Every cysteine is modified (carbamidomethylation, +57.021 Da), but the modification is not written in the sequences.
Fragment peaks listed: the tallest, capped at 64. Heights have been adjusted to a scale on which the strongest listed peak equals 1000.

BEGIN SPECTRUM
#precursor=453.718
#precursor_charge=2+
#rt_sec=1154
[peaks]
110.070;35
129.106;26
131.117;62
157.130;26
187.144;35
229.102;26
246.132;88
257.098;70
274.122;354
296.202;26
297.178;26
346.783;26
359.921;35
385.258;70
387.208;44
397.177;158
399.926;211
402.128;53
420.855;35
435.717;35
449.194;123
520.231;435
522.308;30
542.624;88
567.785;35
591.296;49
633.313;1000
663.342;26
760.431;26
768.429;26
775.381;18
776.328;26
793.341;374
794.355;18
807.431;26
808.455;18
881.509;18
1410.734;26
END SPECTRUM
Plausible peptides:
* ICIANCR | near certain, 99%
Monoisotopic mass: 905.4211 Da
Intensity explained: 66%
Peaks accounted for: 274.12 b2; 387.21 b3; 397.18 y6^2+; 449.19 y3; 520.23 y4; 633.31 y5; 776.33 y6-17; 793.34 y6

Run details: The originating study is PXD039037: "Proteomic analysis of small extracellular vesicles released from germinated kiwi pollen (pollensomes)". organism=Actinidia chinensis. The sample: material: extracellular vesicles from pollen; treatment: germinated pollen; medium: germination medium (10% sucrose, boric acid, calcium nitrate). Peptides were generated by digestion with trypsin. Run on TripleTOF 6600.